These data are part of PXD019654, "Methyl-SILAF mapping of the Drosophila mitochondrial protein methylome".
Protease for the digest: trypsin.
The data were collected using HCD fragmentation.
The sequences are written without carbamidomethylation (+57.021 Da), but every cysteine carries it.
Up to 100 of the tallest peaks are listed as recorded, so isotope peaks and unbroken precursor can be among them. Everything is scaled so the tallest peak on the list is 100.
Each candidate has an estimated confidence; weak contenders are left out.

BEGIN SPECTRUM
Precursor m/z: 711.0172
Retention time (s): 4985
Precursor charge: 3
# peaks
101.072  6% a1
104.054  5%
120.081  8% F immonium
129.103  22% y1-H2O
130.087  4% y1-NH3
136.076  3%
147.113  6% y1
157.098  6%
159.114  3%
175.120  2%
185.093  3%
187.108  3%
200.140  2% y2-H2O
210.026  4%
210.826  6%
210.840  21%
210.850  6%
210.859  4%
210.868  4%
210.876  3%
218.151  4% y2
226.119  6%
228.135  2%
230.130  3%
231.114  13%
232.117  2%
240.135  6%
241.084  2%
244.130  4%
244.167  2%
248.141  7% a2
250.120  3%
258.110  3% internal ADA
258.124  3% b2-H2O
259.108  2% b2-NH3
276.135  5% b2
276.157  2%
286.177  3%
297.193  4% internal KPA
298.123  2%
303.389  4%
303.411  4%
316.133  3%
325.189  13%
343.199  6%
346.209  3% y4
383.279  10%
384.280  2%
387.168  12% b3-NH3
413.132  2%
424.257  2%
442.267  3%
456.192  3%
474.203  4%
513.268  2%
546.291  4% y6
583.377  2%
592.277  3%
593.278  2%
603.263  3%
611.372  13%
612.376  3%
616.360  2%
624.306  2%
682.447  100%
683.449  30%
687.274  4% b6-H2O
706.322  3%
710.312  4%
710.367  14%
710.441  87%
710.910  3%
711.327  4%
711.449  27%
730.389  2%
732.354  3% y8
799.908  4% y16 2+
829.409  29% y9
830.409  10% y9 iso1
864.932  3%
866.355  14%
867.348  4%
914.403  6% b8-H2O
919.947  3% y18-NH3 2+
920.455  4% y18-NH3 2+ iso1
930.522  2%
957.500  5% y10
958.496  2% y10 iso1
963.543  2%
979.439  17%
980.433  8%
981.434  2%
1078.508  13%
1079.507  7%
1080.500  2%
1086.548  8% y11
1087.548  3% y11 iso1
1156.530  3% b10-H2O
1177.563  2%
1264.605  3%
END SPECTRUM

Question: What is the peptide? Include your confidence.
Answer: QFQEGDINIEKPADAEGAAK
Reliability: 0.99
Alternatives: none

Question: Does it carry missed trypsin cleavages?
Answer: No, none.

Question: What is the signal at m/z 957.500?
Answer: The peak at m/z 957.500 is the ion y10, which here means the last 10 residues (KPADAEGAAK), charge 1+.

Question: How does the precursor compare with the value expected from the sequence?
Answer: The deviation from the calculated m/z of 711.0149 is +3.2 ppm.